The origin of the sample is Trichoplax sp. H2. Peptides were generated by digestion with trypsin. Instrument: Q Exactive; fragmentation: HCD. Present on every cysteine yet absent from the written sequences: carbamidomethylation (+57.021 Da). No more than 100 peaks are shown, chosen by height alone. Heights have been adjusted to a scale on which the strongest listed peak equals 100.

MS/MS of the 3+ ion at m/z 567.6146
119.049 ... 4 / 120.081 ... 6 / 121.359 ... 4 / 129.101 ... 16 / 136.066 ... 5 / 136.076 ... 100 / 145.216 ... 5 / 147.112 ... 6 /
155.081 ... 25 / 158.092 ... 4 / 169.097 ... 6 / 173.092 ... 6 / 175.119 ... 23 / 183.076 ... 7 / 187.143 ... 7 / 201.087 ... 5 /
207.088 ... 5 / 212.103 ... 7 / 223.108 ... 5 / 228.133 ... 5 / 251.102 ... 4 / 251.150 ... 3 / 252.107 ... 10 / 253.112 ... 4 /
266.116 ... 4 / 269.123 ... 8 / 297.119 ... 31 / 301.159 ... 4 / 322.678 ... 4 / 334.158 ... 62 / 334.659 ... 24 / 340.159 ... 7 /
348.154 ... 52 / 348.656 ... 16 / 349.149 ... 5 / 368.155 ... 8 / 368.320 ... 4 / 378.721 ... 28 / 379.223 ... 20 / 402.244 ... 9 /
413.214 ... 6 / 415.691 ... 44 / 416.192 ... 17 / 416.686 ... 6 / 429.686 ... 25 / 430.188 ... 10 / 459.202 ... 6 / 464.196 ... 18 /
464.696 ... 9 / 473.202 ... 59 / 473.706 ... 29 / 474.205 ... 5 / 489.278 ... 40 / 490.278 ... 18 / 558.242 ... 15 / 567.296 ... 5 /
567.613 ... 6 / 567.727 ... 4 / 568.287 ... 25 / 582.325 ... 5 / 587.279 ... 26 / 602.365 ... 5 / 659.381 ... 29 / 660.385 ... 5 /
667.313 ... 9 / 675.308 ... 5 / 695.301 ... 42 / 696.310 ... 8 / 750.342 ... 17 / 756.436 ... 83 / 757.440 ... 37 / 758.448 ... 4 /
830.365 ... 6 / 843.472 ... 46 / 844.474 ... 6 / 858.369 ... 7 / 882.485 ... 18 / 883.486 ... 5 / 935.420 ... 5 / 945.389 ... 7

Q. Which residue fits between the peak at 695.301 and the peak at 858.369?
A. A gap of 163.068 fits tyrosine (Y), residue mass 163.063.

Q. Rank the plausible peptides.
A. GSRPCHYSPGISGVAR (99%)

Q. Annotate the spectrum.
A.
y1 +R 175.119
y4 +GVA 402.244
y5 +S 489.278
y6 +I 602.365
y7 +G 659.381
y8 +P 756.436
y8^2+ 378.721
y9 +S 843.472
b3 +GSR 301.159
b5 +PC 558.242
b6 +H 695.301
b6^2+ 348.154
b7 +Y 858.369
b7^2+ 429.686
b8 +S 945.389
b8^2+ 473.202
y1-NH3 158.092
b8-H2O^2+ 464.196
a7 830.365
parent^3+ 567.613
int(PG) 155.081
int(YS-CO) 223.108
int(GVA) 228.133
int(YS) 251.102
Y immonium 136.076
b6^2+ 13C 348.656
y8^2+ 13C 379.223
b7^2+ 13C 430.188
b8-H2O^2+ 13C 464.696
b8^2+ 13C 473.706
b8^2+ 13C2 474.205
y5 13C 490.278
y7 13C 660.385
b6 13C 696.310
y8 13C 757.440
y8 13C2 758.448
y9 13C 844.474
Likely also present: EAGGAYSSSHLG, charge 2, m/z 568.25; its peaks: b2 201.087, y4 413.214, y6 587.279, y7 750.342, y10 935.420